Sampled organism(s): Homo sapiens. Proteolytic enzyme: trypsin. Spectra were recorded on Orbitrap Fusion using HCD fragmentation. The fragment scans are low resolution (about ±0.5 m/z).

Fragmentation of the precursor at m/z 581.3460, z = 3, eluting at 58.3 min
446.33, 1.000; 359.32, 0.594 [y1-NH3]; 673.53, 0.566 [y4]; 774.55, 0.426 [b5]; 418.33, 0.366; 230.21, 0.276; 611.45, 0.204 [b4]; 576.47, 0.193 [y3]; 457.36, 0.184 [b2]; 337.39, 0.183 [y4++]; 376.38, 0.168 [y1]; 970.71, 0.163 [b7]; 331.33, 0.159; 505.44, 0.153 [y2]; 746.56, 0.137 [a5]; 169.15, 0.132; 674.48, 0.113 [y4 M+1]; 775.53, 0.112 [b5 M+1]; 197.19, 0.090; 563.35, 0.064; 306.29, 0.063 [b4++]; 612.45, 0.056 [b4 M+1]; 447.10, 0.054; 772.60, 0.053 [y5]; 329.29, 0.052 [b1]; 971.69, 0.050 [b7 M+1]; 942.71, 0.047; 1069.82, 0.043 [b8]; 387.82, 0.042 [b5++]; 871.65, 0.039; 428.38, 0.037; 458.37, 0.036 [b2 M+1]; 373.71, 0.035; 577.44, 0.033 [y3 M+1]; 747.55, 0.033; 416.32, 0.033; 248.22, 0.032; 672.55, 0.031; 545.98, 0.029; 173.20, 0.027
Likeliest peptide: (tmt)-VQPGYPVVPAEK(tmt) 0.99
Intensity explained: 59% | Cleavages seen: 9 of 11 | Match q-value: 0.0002 | From protein: A-kinase anchor protein 1, mitochondrial (AKAP1, Q92667) | Organism: Homo sapiens | Precursor neutral mass: 1741.016 Da